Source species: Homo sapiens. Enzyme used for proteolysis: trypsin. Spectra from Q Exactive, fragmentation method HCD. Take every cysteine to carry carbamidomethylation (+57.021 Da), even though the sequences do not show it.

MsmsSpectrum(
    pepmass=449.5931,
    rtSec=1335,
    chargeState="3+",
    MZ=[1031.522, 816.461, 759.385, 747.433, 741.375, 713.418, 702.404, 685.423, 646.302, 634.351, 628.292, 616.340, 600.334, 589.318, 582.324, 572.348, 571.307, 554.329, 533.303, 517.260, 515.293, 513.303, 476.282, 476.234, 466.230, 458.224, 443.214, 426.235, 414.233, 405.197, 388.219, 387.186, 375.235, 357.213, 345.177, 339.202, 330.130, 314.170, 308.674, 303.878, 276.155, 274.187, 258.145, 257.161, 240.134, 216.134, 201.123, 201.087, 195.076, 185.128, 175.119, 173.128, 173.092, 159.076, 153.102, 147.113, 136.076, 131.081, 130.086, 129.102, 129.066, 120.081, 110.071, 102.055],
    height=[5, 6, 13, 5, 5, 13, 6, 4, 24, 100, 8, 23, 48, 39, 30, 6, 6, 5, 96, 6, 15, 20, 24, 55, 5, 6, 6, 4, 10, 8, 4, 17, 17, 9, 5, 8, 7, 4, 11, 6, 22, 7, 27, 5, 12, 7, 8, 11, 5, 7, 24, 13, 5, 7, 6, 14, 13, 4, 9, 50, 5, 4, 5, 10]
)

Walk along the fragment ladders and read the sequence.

Precursor: m/z 449.5931; charge: 3+; neutral mass: 1345.757 Da.

The y-ion series, read from the C-terminus, with a start of 19.018 (water plus a proton):
y1 175.119: +156.101 = R
y2 274.187: +99.068 = V
y3 375.235: +101.048 = T
y4 476.282: +101.047 = T
y5 533.303: +57.021 = G
y6 634.351: +101.048 = T
y7 747.433: +113.082 = L/I
Remaining mass between the last y ion and MH+: 599.33 = a gap, not read here

b series, read from the N-terminus, beginning at a proton (1.007):
b2 258.145: +257.138 = a gap that may be E + K, or R + T (this step gives no order)
b3 357.213: +99.068 = V
b4 414.233: +57.020 = G
b5 513.303: +99.070 = V
b6 600.334: +87.031 = S
b7 713.418: +113.084 = L/I

From these steps alone: <gap 257.138>VGVSLTGTTVR. L = Leu or Ile.

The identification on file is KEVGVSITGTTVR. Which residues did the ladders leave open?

- KE: calculated 257.138, observed 257.138
Peptide mass: 1345.757 Da (calculated).

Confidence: confident, 99%
Assigned peaks: 102.055: Imm-E; 131.081: internal TG-CO; 159.076: internal TG; 173.128: internal SI-CO; 175.119: y1; 201.123: internal SI; 240.134: b2-H2O; 257.161: y2-NH3; 258.145: b2; 274.187: y2; 308.674: y6-H2O^2; 339.202: b3-H2O; 357.213: b3; 375.235: y3; 414.233: b4; 476.282: y4; 513.303: b5; 515.293: y5-H2O; 533.303: y5; 582.324: b6-H2O; 600.334: b6; 616.340: y6-H2O; 634.351: y6; 685.423: a7; 713.418: b7; 747.433: y7; 816.461: y8-H2O
Probably mixed in: TSKAEELLAEEK, charge 3, m/z 449.91; its peaks: 147.113: y1; 276.155: y2; 388.219: b4; 405.197: y3; 476.234: y4; 517.260: b5; 589.318: y5; 646.302: b6; 702.404: y6; 759.385: b7; 1031.522: y9